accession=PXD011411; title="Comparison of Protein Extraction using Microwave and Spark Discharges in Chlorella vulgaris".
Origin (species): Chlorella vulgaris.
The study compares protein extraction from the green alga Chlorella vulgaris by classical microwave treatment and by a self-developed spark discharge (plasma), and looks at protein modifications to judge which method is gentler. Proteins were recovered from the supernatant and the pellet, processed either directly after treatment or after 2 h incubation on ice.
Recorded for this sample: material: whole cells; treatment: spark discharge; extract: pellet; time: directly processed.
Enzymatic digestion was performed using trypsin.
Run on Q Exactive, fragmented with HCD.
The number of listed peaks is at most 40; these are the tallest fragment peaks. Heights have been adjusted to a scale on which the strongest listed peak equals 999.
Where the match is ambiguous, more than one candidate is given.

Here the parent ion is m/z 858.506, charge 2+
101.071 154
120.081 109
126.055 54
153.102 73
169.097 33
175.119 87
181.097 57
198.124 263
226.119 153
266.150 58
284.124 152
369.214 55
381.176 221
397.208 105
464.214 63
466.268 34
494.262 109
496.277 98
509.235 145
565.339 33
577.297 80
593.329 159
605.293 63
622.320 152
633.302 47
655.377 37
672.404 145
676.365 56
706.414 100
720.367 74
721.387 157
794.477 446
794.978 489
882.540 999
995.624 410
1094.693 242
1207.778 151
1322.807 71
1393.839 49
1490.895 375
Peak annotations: 175.119 is y1 +R, 672.404 is y6, 882.540 is y8 +PI, 995.624 is y9 +I, 1094.693 is y10 +V, 1207.778 is y11 +L, 1322.807 is y12 +D, 1393.839 is y13 +A, 1490.895 is y14 +P, 794.477 is y15(2+) +P, 226.119 is b2 +(cam)-AP, 509.235 is b5 +PAD, 622.320 is b6 +L, 721.387 is b7 +V, 655.377 is y6-NH3, 101.071 is a1, 198.124 is a2, 169.097 is internal PA, 266.150 is internal PPA, 284.124 is internal PAD, 381.176 is internal PPAD, 397.208 is internal PADL, 494.262 is internal PPADL, 496.277 is internal PADLV, 593.329 is internal PPADLV, 794.978 is y15(2+) iso1
Suggested sequence: (cam)-APPADLVIPIPTISVR (confidence 0.75)